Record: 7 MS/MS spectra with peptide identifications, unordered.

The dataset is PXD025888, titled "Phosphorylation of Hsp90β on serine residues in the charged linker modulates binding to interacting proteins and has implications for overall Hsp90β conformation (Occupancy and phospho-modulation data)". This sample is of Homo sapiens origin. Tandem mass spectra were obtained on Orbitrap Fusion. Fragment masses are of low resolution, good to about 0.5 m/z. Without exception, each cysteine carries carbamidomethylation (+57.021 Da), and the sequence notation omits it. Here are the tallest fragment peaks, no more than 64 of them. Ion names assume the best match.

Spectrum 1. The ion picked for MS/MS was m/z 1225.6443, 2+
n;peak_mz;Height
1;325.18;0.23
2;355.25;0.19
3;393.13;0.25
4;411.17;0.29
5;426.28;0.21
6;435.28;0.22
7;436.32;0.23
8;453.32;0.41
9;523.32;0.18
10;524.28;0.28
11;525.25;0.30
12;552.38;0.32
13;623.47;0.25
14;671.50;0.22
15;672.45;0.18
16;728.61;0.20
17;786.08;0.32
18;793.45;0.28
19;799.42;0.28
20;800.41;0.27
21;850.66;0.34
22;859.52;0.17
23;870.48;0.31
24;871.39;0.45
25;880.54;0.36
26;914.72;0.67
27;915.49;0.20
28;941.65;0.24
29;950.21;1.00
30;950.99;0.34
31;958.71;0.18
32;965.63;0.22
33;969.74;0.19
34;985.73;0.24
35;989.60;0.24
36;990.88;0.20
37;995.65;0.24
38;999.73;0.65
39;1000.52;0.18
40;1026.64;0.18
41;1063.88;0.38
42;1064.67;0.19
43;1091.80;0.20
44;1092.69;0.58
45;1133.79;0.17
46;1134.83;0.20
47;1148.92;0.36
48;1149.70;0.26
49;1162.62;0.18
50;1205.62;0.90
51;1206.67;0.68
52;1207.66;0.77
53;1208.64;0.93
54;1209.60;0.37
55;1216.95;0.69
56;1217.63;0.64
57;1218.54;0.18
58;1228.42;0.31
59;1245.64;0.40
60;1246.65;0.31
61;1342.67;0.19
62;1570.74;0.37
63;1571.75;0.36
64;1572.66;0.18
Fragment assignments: y3 at 325.18, y4 at 453.32, y5 at 552.38, y8 at 880.54, y9 at 995.65, y11 at 1245.64, y17++ at 969.74, y20++ at 1133.79, b7 at 793.45, b9 at 989.60, b11 at 1205.62, b12 at 1342.67, b13++ at 728.61, b14 at 1570.74, b14++ at 786.08, b15++ at 850.66, b17++ at 950.21, b18++ at 999.73, y4-H2O at 435.28, y4-NH3 at 436.32, y6 or y11++ at 623.47, parent-H2O++ at 1216.95, b11 isotope at 1206.67, y11 isotope at 1246.65, b14 isotope at 1571.75
Top candidate: LAAQENR(+10.01)PVTDHLDEQAVQGLK(+8.01) [high]
Protein match: Tubulin-specific chaperone D (TBCD, Q9BTW9) | Stretches of unproven order: L1-A2, A3-E5, N6-R7, P8-V9, T10-D11, Q16-A17, G20-K22

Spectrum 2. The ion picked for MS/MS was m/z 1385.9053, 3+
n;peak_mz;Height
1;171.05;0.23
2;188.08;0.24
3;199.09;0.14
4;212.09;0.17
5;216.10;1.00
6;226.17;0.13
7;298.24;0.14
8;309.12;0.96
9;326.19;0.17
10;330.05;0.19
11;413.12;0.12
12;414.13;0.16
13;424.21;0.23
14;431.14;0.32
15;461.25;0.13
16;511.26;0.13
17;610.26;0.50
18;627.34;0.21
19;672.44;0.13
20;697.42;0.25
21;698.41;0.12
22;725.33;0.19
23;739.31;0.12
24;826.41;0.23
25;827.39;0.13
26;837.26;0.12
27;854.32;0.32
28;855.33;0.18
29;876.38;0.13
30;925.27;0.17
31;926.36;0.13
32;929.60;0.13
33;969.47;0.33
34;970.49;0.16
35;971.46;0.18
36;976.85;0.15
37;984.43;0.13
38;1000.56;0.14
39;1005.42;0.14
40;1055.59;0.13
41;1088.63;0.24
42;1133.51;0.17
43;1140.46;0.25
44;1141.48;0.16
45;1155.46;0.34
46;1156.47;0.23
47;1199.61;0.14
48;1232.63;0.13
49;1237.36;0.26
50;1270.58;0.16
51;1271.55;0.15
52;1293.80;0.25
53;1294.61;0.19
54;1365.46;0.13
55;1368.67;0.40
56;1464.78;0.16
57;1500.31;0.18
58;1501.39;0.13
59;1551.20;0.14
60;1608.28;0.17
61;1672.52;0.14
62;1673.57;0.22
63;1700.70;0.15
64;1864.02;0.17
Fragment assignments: y3 at 309.12, y4 at 424.21, y5 at 610.26, y6 at 725.33, y7 at 854.32, y8 at 969.47, y9 at 1155.46, y10 at 1270.58, y14 at 1672.52, y17++ at 971.46, y23++ at 1293.80, y30++ at 1700.70, b2 at 216.10, b3 at 330.05, b4 at 431.14, b2-NH3 at 199.09, b4-H2O at 413.12, b4-NH3 at 414.13, b5-NH3 at 511.26, b7-NH3 at 739.31, b10-H2O at 1140.46, a2 at 188.08, y7-NH3 or y14++ at 837.26, y7 isotope at 855.33, y8 isotope at 970.49, b10-H2O isotope at 1141.48, y10 isotope at 1271.55
Top candidate: NTNTPNNWDTAFGHPQAYQGPATGDDDDWDEDWDGPK(+8.01) [high]
Protein match: Sorting nexin-9 (SNX9, Q9Y5X1) | Stretches of unproven order: N1-T2, P5-N7, W8-H14, P15-G20, P21-T23, G24-D27, G35-K37

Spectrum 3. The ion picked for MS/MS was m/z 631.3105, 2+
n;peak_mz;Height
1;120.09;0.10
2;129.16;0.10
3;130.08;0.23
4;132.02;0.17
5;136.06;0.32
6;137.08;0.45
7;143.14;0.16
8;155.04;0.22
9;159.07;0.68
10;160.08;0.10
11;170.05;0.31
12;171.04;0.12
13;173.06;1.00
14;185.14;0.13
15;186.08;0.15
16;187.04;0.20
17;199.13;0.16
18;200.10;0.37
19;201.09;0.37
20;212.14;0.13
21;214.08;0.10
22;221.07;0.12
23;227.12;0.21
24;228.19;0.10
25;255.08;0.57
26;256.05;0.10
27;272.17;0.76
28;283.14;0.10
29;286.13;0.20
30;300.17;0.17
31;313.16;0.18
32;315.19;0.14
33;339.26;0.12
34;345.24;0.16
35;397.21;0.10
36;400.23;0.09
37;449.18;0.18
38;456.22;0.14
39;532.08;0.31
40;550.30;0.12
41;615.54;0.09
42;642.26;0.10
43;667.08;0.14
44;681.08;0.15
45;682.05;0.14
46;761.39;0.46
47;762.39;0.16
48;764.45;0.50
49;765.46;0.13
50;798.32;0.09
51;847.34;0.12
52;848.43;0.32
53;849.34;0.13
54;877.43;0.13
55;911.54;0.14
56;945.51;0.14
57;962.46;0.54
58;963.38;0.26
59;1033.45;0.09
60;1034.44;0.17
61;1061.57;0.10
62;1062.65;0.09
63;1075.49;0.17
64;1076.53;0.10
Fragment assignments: y1 at 155.04, y2 at 286.13, y3 at 449.18, y4 at 550.30, y6 at 761.39, y7 at 848.43, y8 at 962.46, y9 at 1075.49, b2 at 300.17, y1-H2O at 137.08, b3-NH3 at 397.21, a2 at 272.17, imm(Y) at 136.06, y6 isotope at 762.39, y7 isotope at 849.34, y8 isotope at 963.38, y9 isotope at 1076.53
Top candidate: WLNSPNTYMK(+8.01) [high]
Protein match: Gamma-adducin (ADD3, Q9UEY8) | Stretches of unproven order: P5-N6

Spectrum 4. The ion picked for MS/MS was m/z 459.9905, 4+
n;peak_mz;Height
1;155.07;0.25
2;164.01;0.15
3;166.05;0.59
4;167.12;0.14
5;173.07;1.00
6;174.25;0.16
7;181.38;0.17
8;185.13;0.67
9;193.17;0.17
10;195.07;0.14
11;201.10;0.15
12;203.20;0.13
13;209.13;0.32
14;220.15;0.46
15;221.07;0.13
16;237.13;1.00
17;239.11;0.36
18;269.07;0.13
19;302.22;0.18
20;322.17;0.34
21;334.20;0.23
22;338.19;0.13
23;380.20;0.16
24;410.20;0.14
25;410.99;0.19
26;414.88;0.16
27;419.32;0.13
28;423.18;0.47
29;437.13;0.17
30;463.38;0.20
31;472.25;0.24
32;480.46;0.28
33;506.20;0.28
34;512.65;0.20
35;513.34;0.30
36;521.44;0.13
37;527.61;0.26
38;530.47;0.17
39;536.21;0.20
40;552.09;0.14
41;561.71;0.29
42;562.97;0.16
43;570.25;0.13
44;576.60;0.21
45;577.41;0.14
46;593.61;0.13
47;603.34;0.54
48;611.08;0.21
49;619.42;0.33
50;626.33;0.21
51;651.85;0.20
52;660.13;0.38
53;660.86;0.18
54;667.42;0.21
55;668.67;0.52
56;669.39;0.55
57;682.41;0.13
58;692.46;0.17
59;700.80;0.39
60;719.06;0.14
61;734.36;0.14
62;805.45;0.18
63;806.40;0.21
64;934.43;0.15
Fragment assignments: y1 at 185.13, y2 at 322.17, y3 at 423.18, y4 at 570.25, y5 at 667.42, y5++ at 334.20, y11++ at 700.80, b2 at 237.13, b3 at 338.19, a2 at 209.13
Top candidate: VHTVVDR(+10.01)PQQPM(+15.99)THR(+10.01) [high]
Protein match: BAG family molecular chaperone regulator 3 (BAG3, O95817) | Stretches of unproven order: V1-H2, V5-Q10

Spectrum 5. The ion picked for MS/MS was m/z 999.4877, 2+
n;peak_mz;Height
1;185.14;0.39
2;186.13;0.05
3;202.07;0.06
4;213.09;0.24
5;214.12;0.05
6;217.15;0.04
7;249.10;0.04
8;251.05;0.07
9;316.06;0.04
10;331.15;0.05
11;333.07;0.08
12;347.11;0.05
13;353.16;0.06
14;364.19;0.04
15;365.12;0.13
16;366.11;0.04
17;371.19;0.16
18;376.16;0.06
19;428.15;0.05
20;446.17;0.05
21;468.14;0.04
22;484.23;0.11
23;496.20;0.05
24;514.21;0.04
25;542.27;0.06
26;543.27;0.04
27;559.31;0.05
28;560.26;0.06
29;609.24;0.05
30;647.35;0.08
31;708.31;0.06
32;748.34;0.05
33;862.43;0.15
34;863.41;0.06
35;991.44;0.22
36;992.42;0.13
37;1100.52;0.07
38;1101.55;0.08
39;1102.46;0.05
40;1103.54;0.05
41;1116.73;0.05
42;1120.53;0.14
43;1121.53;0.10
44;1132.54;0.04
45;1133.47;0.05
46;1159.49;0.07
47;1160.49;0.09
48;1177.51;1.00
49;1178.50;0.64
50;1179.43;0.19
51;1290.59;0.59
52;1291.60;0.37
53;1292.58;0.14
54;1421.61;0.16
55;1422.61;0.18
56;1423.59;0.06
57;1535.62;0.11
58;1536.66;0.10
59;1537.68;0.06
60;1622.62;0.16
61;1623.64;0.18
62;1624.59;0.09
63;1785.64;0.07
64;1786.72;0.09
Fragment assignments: y2 at 371.19, y3 at 484.23, y4 at 647.35, y5 at 748.34, y6 at 862.43, y7 at 991.44, y8 at 1120.53, y9 at 1177.51, y10 at 1290.59, y11 at 1421.61, y12 at 1535.62, y13 at 1622.62, b2 at 213.09, b3 at 376.16, b6 at 708.31, y2-H2O at 353.16, y8-NH3 at 1103.54, y9-H2O at 1159.49, y9-NH3 at 1160.49, b4-NH3 at 446.17, b5-H2O at 559.31, b5-NH3 at 560.26, a2 or y1 at 185.14, y6 isotope at 863.41, y7 isotope at 992.42, y8 isotope at 1121.53, y9 isotope at 1178.50, y10 isotope at 1291.60, y11 isotope at 1422.61, y12 isotope at 1536.66, y13 isotope at 1623.64
Top candidate: VLYSNMLGEENTYLWR(+10.01) [high]
Protein match: Solute carrier family 25 member 3 (SLC25A3, Q00325) | Stretches of unproven order: V1-L2, W15-R16

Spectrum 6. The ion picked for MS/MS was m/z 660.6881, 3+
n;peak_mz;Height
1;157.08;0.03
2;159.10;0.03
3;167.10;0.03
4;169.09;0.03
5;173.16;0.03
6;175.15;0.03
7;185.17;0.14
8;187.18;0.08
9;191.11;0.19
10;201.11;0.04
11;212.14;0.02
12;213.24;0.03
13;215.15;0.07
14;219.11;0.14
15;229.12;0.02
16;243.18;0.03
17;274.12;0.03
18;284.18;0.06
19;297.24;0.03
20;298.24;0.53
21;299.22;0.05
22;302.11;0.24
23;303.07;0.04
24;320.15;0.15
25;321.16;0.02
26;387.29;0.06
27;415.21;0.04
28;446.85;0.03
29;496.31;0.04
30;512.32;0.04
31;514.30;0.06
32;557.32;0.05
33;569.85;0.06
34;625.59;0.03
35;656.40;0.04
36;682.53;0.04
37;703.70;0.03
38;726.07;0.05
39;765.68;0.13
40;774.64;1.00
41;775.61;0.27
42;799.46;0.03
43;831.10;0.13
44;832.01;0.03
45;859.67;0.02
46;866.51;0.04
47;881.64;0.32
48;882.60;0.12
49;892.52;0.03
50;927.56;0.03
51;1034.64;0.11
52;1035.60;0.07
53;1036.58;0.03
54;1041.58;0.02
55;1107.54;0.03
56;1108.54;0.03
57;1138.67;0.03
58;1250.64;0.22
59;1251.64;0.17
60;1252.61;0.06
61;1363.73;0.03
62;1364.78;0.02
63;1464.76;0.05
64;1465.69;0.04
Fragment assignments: y1 at 185.17, y2 at 298.24, y5 at 557.32, y6 at 656.40, y8 at 866.51, y10 at 1034.64, y12 at 1363.73, y12++ at 682.53, y13++ at 726.07, y14++ at 774.64, y15++ at 831.10, y16++ at 881.64, b2 at 219.11, b3 at 320.15, y1-H2O at 167.10, y14-H2O++ at 765.68, b2-H2O at 201.11, b3-H2O at 302.11, b4-H2O at 415.21, b5-H2O at 512.32, a2 at 191.11, y10 isotope at 1035.60, y12 isotope at 1364.78
Top candidate: SMTLPSYR(+10.01)PAPLVSGDLR(+10.01) [high]
Protein match: Rab11 family-interacting protein 1 (RAB11FIP1, Q6WKZ4) | Stretches of unproven order: S1-M2, Y7-R8, P9-A10, P11-L12, S14-D16

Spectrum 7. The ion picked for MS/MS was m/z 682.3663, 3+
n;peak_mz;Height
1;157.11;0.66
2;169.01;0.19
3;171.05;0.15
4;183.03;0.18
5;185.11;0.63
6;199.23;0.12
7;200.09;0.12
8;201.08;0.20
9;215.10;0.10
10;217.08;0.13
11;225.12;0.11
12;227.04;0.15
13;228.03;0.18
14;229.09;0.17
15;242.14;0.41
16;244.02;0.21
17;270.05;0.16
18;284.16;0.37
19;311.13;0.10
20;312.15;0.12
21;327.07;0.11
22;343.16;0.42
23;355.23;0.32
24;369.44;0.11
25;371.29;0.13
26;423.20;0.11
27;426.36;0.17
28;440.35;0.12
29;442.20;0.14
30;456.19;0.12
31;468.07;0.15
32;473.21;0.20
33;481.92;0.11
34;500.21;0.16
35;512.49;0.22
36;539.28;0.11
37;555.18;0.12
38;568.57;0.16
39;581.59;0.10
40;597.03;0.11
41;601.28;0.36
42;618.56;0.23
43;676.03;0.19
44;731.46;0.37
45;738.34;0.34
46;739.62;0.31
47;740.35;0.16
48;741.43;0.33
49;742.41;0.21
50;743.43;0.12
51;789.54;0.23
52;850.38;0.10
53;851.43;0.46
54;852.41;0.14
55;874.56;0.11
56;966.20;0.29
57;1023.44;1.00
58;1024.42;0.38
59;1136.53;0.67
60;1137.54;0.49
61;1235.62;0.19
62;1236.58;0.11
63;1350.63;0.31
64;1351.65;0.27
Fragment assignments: y3 at 473.21, y4 at 601.28, y5 at 738.34, y6 at 851.43, y6++ at 426.36, y8 at 1023.44, y9 at 1136.53, y10 at 1235.62, y10++ at 618.56, y11 at 1350.63, y11++ at 676.03, y12++ at 739.62, y13++ at 789.54, y15++ at 874.56, b4 at 355.23, b6++ at 284.16, y3-NH3 at 456.19, a2 at 157.11, a5 at 440.35, y1 or b2 at 185.11, y6 isotope at 852.41, y8 isotope at 1024.42, y9 isotope at 1137.54, y10 isotope at 1236.58, y11 isotope at 1351.65
Top candidate: ALLGLVQDVIGDLHQCQR(+10.01) [high]
Protein match: Protein unc-13 homolog D (UNC13D, Q70J99) | Stretches of unproven order: A1-L3, G11-D12, C16-R18